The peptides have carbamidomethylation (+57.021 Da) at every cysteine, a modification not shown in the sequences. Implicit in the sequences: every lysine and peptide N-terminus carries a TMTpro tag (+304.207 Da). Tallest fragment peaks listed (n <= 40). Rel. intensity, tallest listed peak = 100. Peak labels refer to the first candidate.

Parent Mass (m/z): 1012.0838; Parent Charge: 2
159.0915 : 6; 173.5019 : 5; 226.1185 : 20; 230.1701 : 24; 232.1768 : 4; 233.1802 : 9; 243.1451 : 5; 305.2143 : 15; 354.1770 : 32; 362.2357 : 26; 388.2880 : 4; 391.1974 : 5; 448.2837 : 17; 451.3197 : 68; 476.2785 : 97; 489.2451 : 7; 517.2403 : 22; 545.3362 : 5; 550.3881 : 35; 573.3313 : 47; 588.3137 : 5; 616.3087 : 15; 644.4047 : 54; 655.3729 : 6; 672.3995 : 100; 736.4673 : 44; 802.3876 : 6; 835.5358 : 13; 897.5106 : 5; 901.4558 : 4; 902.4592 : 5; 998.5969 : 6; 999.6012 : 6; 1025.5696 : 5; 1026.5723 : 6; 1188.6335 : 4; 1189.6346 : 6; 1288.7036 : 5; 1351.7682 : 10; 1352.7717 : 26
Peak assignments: 451.3197: y1, 550.3881: y2, 736.4673: y3, 835.5358: y4, 998.5969: y5, 1351.7682: y8, 362.2357: b1, 476.2785: b2, 573.3313: b3, 672.3995: b4, 897.5106: b6, 1025.5696: b7, 1188.6335: b8, 655.3729: b4-17, 448.2837: a2, 545.3362: a3, 644.4047: a4, 226.1185: int. PQ, 354.1770: int. PQQ, 391.1974: int. QYV, 517.2403: int. PQQY, 616.3087: int. PQQYV, 802.3876: int. PQQYVW, 159.0915: imm W, 305.2143: whole tag, 999.6012: y5 isotope, 1026.5723: b7 isotope, 1189.6346: b8 isotope
Leading candidate: GNPVPQQYVWVK (prob. 0.99)
Calculated mass: 2022.1548 Da | Intensity explained: 87% | Bond coverage: 10 of 11 | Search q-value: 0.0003 | Protein's organism: Rattus norvegicus | Order taken from the database: P5-Q6

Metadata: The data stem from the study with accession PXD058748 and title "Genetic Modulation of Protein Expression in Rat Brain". Source species: Rattus norvegicus. Conditions of this sample: material: whole brain. Enzyme used for proteolysis: trypsin. The instrument in this experiment was Orbitrap Fusion; ions were fragmented by HCD.